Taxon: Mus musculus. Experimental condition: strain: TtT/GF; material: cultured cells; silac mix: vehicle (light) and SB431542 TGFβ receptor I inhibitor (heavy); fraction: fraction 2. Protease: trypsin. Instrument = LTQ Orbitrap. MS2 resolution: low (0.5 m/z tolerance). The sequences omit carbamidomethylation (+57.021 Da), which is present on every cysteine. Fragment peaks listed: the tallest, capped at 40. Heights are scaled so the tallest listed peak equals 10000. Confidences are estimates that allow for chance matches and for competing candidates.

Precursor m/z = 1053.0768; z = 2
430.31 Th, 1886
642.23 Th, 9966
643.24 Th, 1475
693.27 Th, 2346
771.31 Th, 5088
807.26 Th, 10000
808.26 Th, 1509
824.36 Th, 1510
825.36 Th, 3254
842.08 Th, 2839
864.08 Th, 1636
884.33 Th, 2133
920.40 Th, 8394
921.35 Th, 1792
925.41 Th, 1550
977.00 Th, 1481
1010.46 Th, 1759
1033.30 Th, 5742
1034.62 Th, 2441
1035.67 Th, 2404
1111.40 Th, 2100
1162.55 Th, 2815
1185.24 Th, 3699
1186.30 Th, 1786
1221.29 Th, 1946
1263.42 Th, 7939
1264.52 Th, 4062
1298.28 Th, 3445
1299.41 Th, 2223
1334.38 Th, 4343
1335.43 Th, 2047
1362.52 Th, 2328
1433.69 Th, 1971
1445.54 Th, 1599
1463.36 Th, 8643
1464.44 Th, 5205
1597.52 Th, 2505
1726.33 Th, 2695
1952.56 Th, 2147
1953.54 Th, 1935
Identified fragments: y6 = 693.27, y7 = 807.26, y7 isotope = 808.26, b8-H2O = 824.36, y15++ = 825.36, b8 = 842.08, y8 = 920.40, y8 isotope = 921.35, y9 = 1033.30, y10 = 1162.55, b11 = 1185.24, b11 isotope = 1186.30, y11 = 1263.42, y11 isotope = 1264.52, b12 = 1298.28, b12 isotope = 1299.41, y12 = 1362.52, y13 = 1433.69, b15 = 1597.52, b18 = 1952.56, b18 isotope = 1953.54
Best hit: IVENSEAVTEILNNAELLK(+6.02) (almost certain)
PTMs: a heavy SILAC label on K19 | Calculated mass: 2104.1359 Da | Intensity explained: 55% | Backbone bonds with an ion: 11 of 18 | Protein: 26S proteasome non-ATPase regulatory subunit 5 (Psmd5, Q8BJY1) | Location: 110-128 | Precursor neutral mass: 2104.139 Da | Order not shown by the fragments: I1-N4, S5-E6, N14-A15, E16-L18